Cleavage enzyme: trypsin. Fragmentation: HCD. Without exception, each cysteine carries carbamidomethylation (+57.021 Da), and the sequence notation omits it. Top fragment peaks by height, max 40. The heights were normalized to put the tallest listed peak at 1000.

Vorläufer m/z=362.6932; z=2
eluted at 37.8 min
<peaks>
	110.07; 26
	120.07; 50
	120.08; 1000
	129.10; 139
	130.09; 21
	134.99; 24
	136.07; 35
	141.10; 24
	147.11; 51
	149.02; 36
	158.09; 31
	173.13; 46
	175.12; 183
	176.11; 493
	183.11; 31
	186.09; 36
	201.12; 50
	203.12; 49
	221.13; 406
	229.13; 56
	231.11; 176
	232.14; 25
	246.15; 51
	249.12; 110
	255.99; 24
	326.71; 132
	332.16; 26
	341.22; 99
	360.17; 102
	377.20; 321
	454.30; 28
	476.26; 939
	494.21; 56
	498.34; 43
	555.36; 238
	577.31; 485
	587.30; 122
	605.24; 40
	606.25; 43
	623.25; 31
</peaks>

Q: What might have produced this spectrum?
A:
* FTVMAR	very strong, 99%

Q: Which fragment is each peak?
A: 120.08 imm F, 158.09 y1-NH3, 173.13 internal-TV-CO, 175.12 y1, 183.11 internal-TV-H2O, 201.12 internal-TV, 221.13 a2, 229.13 y2-NH3, 231.11 b2-H2O, 246.15 y2, 249.12 b2, 332.16 internal-TVM, 360.17 y3-NH3, 377.20 y3, 476.26 y4, 577.31 y5

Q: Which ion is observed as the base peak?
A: The signal at m/z 120.08 is annotated imm F: the immonium ion of phenylalanine.